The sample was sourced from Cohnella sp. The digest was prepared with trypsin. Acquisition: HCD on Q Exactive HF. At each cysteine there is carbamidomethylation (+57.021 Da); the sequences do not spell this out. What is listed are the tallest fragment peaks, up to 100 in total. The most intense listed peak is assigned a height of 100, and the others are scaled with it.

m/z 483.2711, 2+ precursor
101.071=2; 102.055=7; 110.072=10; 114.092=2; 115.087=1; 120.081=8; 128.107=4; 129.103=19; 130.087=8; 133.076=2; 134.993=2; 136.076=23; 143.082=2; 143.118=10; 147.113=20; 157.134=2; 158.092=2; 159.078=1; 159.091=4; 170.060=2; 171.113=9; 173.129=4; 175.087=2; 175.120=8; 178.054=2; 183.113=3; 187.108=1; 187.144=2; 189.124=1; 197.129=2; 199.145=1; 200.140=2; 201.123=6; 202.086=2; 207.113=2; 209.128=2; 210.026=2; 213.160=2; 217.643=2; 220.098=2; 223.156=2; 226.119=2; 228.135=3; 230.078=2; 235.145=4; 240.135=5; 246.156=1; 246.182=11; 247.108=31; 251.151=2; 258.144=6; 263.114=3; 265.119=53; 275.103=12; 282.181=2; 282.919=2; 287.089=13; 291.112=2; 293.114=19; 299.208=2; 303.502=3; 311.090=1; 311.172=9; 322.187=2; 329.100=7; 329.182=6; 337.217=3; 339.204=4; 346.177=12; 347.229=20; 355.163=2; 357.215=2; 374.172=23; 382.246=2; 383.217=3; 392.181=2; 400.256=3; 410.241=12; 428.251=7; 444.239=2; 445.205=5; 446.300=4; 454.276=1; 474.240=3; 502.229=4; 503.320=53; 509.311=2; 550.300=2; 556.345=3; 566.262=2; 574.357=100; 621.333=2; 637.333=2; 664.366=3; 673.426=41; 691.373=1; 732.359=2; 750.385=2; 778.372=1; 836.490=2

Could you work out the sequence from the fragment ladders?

Precursor: m/z 483.2711; charge: 2+; neutral mass: 964.528 Da.

y ions, from the C-terminus, starting at water plus a proton (19.018):
y1 147.113: +128.095 = K
y2 246.182: +99.069 = V
y3 347.229: +101.047 = T
y4 446.300: +99.071 = V
y5 503.320: +57.020 = G
y6 574.357: +71.037 = A
y7 673.426: +99.069 = V
y8 836.490: +163.064 = Y
From the end of the y ladder to the whole peptide (MH+): 129.04 = E

The b series goes from the N-terminus, and its starting value is a proton (1.007):
b2 293.114: +292.107 = a gap that may be E + Y (this step gives no order)
b3 392.181: +99.067 = V

This spectrum was matched to EYVAGVTVK, which has a computed mass of 964.523 Da.

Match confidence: very high
Assignments: 102.06 a1, 129.10 y1-18, 130.09 y1-17, 136.08 Y immonium, 143.12 internal-VA-28, 147.11 y1, 171.11 internal-VA, 173.13 internal-VT-28, 183.11 internal-VT-18, 201.12 internal-VT, 228.14 internal-VAG, 240.14 internal-GVT-18, 246.18 y2, 258.14 internal-GVT, 265.12 a2, 275.10 b2-18, 293.11 b2, 329.18 internal-AGVT, 337.22 y7^2+, 347.23 y3, 357.22 internal-GVTV, 374.17 b3-18, 392.18 b3, 445.21 b4-18, 446.30 y4, 502.23 b5-18, 503.32 y5, 556.35 y6-18, 574.36 y6, 673.43 y7, 836.49 y8